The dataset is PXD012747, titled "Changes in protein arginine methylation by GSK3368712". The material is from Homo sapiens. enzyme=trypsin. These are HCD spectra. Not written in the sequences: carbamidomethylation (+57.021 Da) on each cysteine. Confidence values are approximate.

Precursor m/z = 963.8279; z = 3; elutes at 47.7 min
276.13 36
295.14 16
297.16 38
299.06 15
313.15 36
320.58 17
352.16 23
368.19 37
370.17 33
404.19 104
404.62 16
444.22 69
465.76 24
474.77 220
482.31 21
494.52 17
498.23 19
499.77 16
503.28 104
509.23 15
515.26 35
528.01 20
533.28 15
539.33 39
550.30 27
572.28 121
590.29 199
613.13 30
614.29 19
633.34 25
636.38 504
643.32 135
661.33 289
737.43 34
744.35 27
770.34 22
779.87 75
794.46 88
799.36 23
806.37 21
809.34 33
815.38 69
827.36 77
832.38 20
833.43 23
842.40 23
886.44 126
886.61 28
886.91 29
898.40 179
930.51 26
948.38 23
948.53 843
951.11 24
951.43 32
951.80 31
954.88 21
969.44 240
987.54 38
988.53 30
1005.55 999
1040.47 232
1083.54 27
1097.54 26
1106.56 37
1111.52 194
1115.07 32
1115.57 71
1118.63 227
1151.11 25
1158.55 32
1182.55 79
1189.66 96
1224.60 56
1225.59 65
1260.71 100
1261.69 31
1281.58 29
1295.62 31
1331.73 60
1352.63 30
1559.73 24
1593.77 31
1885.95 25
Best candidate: AGFQSVAPSGGAGASGGAGAAAALGPGGTPGPPVR[+14.0157]
Confidence in the match: firm, 99%
Alternatives: nothing close
Modifications: methylation on R35
Bonds covered: 16 of 34
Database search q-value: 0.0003
Neutral mass: 2888.462 Da
Matched peaks: 482.31 y4 | 539.33 y5 | 636.38 y6 | 737.43 y7 | 794.46 y8 | 948.53 y10 | 474.77 y10^2+ | 1005.55 y11 | 503.28 y11^2+ | 1118.63 y12 | 1189.66 y13 | 1260.71 y14 | 1331.73 y15 | 1115.07 y28^2+ | 276.13 b3 | 404.19 b4 | 590.29 b6 | 661.33 b7 | 1158.55 b14 | 465.76 y10-H2O^2+ | 987.54 y11-H2O | 988.53 y11-NH3 | 1106.56 y28-NH3^2+ | 572.28 b6-H2O | 643.32 b7-H2O | 633.34 a7 | 313.15 internal APSG | 370.17 internal PSGGA | 1115.57 y28^2+ isotope